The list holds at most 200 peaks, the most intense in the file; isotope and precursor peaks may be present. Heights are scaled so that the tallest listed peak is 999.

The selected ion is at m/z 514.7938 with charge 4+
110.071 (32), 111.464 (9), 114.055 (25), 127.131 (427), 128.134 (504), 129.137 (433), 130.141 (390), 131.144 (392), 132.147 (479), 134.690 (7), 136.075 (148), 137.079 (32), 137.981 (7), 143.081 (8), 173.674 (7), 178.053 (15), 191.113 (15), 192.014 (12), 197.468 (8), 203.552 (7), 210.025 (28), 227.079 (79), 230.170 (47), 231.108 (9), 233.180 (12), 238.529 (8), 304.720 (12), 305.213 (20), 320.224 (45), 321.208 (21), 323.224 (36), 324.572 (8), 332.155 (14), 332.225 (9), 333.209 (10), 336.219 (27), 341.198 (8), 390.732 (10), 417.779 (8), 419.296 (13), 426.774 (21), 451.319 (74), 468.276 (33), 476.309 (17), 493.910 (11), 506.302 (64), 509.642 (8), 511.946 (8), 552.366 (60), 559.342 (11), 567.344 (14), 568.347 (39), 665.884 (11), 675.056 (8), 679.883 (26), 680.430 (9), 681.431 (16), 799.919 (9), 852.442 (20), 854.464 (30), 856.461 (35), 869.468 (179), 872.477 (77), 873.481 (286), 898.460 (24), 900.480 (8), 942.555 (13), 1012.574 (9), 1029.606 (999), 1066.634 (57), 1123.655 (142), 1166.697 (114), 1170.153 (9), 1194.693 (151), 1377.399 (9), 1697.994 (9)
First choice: [TMTpro]-K[TMTpro]DVDGAYM[Oxidation]TK[TMTpro] (near certain)
Molecular formula: C72[13C]21H153N15[15N]6O27S
Error: -1.5 ppm
Matched intensity: 58%
Cleavages seen: 7 of 9
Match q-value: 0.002
Protein match: Keratin, type II cytoskeletal 1 (KRT1, P04264)
Residues: 289-298
Taxon: Homo sapiens
Residues the ladder does not order: K1-D2, Y7-M8
Fragment matches: 451.319 is y1 | 552.366 is y2 | 426.774 is b2++ | 476.309 is b3++ | 1066.634 is b4 | 1123.655 is b5 | 1194.693 is b6 | 341.198 is y3-H2O++ | 1166.697 is a6 | 136.075 is immonium Y | 305.213 is tag ion | 127.131 is reporter ion | 128.134 is reporter ion | 129.137 is reporter ion | 130.141 is reporter ion | 131.144 is reporter ion | 132.147 is reporter ion | 137.079 is immonium Y 13C

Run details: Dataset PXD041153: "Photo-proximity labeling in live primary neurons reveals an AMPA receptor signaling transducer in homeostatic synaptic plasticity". The sample analysed here came from Rattus norvegicus. Sample details: material: primary neurons. The protease used was trypsin. Note that the instrument was Orbitrap Exploris 480. These are deconvoluted peaks, so an ion of higher charge, the precursor included, can appear at its 1+ m/z.